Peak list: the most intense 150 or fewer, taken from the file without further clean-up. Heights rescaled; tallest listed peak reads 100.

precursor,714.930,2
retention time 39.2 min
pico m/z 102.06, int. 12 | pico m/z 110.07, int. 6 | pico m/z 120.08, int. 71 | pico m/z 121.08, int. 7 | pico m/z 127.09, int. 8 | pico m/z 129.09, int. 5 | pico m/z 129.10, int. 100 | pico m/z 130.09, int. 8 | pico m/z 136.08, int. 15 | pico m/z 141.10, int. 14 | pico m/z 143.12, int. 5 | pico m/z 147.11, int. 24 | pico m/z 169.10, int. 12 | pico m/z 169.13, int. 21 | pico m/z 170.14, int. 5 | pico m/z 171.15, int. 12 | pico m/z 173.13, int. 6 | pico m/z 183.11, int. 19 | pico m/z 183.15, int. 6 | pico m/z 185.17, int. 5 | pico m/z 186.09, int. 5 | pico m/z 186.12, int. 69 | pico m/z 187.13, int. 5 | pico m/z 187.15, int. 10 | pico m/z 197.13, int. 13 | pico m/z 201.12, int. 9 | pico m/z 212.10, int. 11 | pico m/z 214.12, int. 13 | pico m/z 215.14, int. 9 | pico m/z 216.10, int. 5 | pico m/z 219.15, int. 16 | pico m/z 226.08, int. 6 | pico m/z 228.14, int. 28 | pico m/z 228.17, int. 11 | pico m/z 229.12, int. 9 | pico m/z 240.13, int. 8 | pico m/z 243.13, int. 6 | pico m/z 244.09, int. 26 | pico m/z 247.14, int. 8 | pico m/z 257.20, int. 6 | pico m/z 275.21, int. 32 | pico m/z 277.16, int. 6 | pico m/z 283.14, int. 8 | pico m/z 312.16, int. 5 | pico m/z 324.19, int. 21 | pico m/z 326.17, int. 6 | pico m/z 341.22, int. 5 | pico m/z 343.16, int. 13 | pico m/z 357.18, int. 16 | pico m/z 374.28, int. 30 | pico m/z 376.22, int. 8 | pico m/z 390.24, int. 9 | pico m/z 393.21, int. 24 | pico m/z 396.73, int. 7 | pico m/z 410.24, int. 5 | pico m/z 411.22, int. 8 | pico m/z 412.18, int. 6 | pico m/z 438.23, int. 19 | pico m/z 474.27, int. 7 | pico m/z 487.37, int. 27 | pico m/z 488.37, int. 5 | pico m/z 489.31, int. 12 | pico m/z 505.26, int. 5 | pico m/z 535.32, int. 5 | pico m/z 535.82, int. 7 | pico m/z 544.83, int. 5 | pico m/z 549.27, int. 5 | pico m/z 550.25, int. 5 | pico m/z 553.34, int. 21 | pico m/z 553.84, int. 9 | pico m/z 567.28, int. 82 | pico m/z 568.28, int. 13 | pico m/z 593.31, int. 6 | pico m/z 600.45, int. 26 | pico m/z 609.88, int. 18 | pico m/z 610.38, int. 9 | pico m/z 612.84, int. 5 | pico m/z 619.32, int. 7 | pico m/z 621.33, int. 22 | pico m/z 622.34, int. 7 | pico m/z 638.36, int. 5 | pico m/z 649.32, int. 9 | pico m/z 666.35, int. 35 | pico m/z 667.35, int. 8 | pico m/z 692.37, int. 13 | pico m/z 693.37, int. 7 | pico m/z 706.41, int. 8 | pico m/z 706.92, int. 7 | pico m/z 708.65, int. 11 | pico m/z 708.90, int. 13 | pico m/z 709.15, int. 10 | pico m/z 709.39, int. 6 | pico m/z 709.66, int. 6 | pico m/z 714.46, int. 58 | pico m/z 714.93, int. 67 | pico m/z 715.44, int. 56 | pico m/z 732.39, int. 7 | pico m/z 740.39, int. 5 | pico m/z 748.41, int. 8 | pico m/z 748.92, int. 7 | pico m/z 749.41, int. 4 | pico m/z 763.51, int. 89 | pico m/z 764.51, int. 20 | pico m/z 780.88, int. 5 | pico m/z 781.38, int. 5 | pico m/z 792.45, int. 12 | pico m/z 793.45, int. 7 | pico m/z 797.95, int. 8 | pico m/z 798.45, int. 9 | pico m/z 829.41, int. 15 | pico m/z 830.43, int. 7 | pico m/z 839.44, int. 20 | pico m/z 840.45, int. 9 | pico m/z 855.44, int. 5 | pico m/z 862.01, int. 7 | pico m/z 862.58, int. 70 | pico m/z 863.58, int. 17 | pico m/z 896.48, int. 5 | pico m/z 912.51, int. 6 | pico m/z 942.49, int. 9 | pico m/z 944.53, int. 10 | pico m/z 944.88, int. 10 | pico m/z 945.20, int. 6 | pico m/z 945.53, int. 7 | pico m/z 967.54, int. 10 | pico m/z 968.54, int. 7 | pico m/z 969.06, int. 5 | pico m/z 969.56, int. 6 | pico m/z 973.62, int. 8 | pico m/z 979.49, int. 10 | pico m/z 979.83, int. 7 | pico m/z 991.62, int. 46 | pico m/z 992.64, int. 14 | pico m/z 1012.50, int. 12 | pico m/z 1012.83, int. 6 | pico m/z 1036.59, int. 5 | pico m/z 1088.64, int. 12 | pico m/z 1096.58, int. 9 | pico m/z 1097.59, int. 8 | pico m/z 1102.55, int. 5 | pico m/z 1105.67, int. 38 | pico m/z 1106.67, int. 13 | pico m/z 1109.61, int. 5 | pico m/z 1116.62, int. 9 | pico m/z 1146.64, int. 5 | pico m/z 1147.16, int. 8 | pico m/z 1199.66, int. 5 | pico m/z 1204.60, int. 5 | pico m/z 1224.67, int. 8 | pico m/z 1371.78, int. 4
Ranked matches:
1. [-17.0265]-QVLNEVYIIVKK | 0.99
Mods: cyclisation to pyroglutamate on the N-terminus
Theoretical neutral mass: 1427.8388 Da
Matched intensity: 53%
Bond coverage: 10 of 11
Precursor neutral mass: 1427.845 Da
Order not shown by the fragments: Q1-V2
Fragment annotation: y1-H2O 129.10 | y6 763.51 | b5 567.28 | y7 862.58 | parent^2 714.93 | y8 991.62 | y9 1105.67 | b6 666.35 | y2 275.21 | y3 374.28 | int(LN) 228.14 | y4 487.37 | y5 600.45 | int(NE) 244.09 | y1 147.11 | b3 324.19 | y9^2 553.34 | y6 iso1 764.51 | b4 438.23 | a2 183.11 | y10^2 609.88 | y7 iso1 863.58 | int(LNE) 357.18 | b7 829.41 | imm(Y) 136.08 | y9 iso1 1106.67 | int(NEV) 343.16 | b5 iso1 568.28 | int(VYII) 489.31 | y9-NH3 1088.64 | imm(E) 102.06 | int(VK) 228.17 | int(YII) 390.24 | int(EV-CO) 201.12 | int(EV) 229.12 | y9^2 iso1 553.84 | b8 942.49 | b6-NH3 649.32 | parent-NH3^2 706.41 | y1-NH3 130.09 | int(VYI) 376.22 | y8-H2O 973.62 | b6 iso1 667.35 | parent-NH3^2 iso1 706.92 | int(YI) 277.16 | int(NE-H2O) 226.08 | y2-H2O 257.20 | b5-H2O 549.27 | y9-NH3^2 544.83 | a4 410.24 | b5-NH3 550.25 | y4 iso1 488.37 | int(NE-CO) 216.10 | a6 638.36

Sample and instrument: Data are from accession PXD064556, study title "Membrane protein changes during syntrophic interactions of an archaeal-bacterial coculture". The study covers Nitratidesulfovibrio vulgaris str. Hildenborough and Methanococcus maripaludis S2. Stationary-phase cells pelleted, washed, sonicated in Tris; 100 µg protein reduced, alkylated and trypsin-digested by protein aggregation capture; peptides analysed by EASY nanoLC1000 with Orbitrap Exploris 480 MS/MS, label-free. Recorded for this sample: treatment: monoculture; material: whole cells; medium: CCMA medium, anaerobic, 37 °C; time: stationary phase. Digestion of the proteins employed trypsin. Note that the data were acquired on Orbitrap Exploris 480 with HCD fragmentation.